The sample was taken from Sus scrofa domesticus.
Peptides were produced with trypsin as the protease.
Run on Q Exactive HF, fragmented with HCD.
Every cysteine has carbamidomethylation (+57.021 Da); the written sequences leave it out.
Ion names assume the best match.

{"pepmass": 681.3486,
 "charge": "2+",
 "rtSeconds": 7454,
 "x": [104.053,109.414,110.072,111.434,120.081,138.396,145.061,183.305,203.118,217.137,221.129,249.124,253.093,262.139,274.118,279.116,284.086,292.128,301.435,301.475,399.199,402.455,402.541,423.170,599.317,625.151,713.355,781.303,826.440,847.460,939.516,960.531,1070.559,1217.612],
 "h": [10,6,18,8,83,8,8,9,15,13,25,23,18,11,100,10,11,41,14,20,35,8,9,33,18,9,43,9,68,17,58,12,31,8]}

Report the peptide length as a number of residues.
11 residues long.

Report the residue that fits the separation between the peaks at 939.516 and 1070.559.
Between the peaks lies a gap of 131.043, matching methionine (M), for which the residue mass is 131.040.

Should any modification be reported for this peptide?
Yes. On the peptide: carbamylation on the N-terminus.

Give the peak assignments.
262.14 = y2+ +DK, 399.20 = y3+ +H, 599.32 = y5+ +SL, 713.36 = y6+ +N, 826.44 = y7+ +I, 939.52 = y8+ +L, 1070.56 = y9+ +M, 1217.61 = y10+ +F, 145.06 = b1+ +(carb)-T, 292.13 = b2+ +F, 423.17 = b3+ +M, 274.12 = b2-H2O+, 253.09 = internal HD, 279.12 = internal FM, 104.05 = imm. M, 110.07 = imm. H, 120.08 = imm. F

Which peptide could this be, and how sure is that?
(carb)-TFMLINSLHDK
Estimated probability: 0.90

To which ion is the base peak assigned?
Peak at m/z 274.118, assigned b2-H2O+: the first 2 residues (TF), charge 1+ after loss of water.